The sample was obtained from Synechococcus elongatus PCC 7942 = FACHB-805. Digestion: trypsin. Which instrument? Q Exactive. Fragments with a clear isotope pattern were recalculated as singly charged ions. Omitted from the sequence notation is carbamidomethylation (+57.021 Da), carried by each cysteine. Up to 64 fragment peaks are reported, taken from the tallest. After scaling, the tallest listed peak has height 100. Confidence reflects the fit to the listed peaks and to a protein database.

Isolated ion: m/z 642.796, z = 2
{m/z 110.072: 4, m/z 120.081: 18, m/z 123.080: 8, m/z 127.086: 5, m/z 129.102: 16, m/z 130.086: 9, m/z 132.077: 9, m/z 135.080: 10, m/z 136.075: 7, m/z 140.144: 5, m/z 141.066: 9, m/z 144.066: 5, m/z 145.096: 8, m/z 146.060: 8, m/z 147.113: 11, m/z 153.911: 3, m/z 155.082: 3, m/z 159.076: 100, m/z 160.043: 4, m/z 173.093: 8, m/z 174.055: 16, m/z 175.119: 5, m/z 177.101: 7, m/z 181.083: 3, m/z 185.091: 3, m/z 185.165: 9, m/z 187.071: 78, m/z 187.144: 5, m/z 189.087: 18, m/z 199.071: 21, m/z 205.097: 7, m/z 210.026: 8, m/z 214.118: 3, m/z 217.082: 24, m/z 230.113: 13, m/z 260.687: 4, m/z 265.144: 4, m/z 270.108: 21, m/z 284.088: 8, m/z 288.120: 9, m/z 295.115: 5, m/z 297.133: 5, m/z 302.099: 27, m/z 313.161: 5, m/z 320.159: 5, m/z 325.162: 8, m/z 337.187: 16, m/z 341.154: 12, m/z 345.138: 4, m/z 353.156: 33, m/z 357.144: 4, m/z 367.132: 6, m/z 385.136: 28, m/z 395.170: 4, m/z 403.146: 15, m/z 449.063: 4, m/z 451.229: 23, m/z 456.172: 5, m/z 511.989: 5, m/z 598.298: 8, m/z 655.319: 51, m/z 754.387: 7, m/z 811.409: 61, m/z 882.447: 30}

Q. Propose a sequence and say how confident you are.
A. {"DADTAGVGFNW(+3.99)K": "90%"}

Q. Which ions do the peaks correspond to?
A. 120.08 -> imm(F) | 129.10 -> y1-H2O | 130.09 -> y1-NH3 | 145.10 -> int TA-CO | 147.11 -> y1 | 155.08 -> int TA-H2O | 159.08 -> a2 | 173.09 -> int TA | 177.10 -> int GF-CO | 187.07 -> b2 | 189.09 -> int DT-CO | 199.07 -> int DT-H2O | 205.10 -> int GF | 214.12 -> int GVG | 217.08 -> int DT | 230.11 -> int TAG | 270.11 -> int ADT-H2O | 284.09 -> b3-H2O | 288.12 -> int ADT | 302.10 -> b3 | 320.16 -> y2-NH3 | 337.19 -> y2 | 345.14 -> int DTAG | 385.14 -> b4-H2O | 403.15 -> b4 | 451.23 -> y3 | 456.17 -> b5-H2O | 598.30 -> y4 | 655.32 -> y5 | 754.39 -> y6 | 811.41 -> y7 | 882.45 -> y8

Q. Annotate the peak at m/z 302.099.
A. m/z 302.099 represents b3, namely the first 3 residues (DAD), charge 1+.

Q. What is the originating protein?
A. Probable porin (Synpcc7942_1464, Q31N75), residues 306 to 317; it is shared, with other genes numbering 1.